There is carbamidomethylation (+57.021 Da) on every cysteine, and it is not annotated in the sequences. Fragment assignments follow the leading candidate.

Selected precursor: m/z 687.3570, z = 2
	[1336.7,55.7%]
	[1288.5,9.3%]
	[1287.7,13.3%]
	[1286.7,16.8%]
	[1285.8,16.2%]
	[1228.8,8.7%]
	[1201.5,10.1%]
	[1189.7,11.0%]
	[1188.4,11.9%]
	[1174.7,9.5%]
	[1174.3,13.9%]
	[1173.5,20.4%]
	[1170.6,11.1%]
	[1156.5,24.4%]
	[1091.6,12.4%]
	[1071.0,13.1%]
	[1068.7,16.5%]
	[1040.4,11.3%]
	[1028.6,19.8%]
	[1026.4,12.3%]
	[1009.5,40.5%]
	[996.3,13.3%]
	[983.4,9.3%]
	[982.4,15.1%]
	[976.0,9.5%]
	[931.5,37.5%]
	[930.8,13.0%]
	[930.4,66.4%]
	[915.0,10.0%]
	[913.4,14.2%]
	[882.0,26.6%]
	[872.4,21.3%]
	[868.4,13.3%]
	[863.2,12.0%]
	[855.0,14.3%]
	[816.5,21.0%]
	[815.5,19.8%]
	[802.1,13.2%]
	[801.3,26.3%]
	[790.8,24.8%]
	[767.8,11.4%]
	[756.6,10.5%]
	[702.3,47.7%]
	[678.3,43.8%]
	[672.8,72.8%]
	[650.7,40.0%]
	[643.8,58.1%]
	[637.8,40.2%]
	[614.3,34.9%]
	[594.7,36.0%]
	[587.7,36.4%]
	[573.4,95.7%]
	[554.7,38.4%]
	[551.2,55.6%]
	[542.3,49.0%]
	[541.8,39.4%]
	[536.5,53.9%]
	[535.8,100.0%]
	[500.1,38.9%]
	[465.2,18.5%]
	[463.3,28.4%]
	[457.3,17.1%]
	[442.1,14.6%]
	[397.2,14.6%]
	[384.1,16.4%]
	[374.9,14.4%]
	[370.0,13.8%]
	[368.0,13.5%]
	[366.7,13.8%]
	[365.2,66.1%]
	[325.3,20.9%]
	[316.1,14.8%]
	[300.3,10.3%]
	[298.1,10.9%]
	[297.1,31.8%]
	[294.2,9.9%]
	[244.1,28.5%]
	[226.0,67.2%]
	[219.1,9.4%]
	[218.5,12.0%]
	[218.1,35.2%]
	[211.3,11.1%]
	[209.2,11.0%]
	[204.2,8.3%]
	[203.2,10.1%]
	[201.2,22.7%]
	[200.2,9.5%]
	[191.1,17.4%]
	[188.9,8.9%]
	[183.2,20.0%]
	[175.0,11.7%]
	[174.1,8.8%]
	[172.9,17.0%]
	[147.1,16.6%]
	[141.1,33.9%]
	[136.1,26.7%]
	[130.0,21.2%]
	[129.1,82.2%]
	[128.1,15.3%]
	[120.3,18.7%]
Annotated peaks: 147.1 y_1 | 218.1 y_2 | 365.2 y_3 | 573.4 y_5 | 702.3 y_6 | 815.5 y_7 | 930.4 y_8 | 1173.5 y_10 | 637.8 y_11^2 | 201.2 b_2 | 316.1 b_3 | 872.4 b_8 | 1009.5 b_9 | 1156.5 b_10 | 614.3 b_11^2 | 129.1 y_1-18 | 200.2 y_2-18 | 913.4 y_8-17 | 183.2 b_2-18 | 542.3 b_5-17 | 678.3 precursor-18^2
Likeliest peptide: VTDKDLEAHFAK
Confidence: 99%
Molecular formula: C61H96N16O20 | Mass error: +0.6 ppm | Explained intensity: 31% | Bond coverage: 11 of 11 | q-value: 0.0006 | Measured neutral mass: 1372.699 Da | Order taken from the database: none

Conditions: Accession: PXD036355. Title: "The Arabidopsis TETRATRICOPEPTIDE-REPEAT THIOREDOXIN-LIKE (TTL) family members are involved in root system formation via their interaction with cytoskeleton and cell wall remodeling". The sample originates from Arabidopsis thaliana. Sample conditions: material: seedlings (2-week-old); extract: anti-GFP immunoprecipitate. The digestion used trypsin. Mass spectrometer used: Orbitrap Fusion. MS2 resolution: low (0.5 m/z tolerance).